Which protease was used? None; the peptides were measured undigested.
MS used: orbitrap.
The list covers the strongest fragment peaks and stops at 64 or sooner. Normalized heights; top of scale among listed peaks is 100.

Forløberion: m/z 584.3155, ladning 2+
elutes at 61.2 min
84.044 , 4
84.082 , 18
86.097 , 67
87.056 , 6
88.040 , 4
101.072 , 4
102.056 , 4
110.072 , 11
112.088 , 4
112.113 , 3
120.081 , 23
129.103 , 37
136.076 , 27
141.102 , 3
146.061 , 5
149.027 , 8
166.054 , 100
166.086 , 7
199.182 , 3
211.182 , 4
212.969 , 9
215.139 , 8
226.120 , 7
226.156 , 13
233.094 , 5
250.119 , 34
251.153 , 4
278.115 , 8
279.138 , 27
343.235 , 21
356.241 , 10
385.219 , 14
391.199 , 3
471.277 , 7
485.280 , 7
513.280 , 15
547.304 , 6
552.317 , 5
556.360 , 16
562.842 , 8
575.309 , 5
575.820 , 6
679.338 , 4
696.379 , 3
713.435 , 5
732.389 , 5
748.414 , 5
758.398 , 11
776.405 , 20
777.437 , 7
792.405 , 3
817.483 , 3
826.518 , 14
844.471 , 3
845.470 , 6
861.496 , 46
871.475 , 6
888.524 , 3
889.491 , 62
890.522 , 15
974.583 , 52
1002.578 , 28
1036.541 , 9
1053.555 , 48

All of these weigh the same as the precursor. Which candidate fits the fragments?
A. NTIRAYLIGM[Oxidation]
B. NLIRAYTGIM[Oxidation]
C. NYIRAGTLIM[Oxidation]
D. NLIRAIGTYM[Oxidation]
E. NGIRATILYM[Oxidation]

C, i.e. NYIRAGTLIM[Oxidation]. Count of matched b and y ions: 3 for A, 4 for B, 10 for C, 2 for D and 2 for E.

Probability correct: 0.99
Fragment matches: 86.097 is imm L/I; 87.056 is a1; 102.056 is y1-CH4SO; 112.088 is imm R-NH3; 136.076 is imm Y; 166.054 is y1; 215.139 is y2-CH4SO; 250.119 is a2; 278.115 is b2; 279.138 is y2; 391.199 is b3; 547.304 is b4; 552.317 is precursor-CH4SO^2; 575.309 is precursor-H2O^2; 713.435 is y7-CH4SO; 748.414 is a7; 758.398 is b7-H2O; 776.405 is b7; 777.437 is y7; 826.518 is y8-CH4SO; 861.496 is a8; 871.475 is b8-H2O; 889.491 is b8; 890.522 is y8; 974.583 is a9; 1002.578 is b9